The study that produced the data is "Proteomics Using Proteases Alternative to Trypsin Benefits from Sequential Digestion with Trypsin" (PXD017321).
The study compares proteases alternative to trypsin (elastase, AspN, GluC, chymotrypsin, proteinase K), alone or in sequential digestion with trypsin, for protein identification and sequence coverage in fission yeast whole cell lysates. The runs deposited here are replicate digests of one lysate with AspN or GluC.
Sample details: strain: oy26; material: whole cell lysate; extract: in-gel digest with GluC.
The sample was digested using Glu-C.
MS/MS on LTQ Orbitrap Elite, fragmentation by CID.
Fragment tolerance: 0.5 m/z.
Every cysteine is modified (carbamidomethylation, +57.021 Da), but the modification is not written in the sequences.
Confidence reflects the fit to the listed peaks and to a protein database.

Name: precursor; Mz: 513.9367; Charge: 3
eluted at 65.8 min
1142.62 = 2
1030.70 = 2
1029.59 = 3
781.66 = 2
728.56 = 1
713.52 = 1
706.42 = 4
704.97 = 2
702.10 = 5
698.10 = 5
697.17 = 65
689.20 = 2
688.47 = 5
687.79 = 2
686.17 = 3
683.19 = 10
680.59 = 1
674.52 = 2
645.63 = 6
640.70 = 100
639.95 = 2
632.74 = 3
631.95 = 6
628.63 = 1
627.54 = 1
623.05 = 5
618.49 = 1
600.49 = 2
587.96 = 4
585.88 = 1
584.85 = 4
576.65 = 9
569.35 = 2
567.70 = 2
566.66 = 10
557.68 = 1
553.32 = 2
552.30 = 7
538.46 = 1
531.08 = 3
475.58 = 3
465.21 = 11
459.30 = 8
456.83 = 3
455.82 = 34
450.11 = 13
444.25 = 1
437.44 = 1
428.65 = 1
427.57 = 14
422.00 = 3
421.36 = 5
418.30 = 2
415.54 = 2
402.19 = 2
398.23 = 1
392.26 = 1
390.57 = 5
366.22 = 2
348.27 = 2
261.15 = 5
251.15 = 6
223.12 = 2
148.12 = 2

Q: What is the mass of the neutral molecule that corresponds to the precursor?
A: Using (m/z − 1.00728) × 3, the mass is 1538.788 Da.

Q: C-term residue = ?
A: The residue is glutamate (E).

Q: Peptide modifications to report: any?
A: The answer is no.

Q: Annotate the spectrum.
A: y1 148.12, b2 251.15, y2 261.15, b3 366.22, b11^3+ 427.57, b12-18^3+ or b12-17^3+ 459.30, b12^3+ 465.21, b8^2+ 475.58, b10^2+ 576.65, y10^2+ 587.96, b11^2+ 640.70, y11^2+ 645.63, b12^2+ 697.17, y12^2+ 702.10

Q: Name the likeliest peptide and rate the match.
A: HLDADKLRAMQIE [0.99]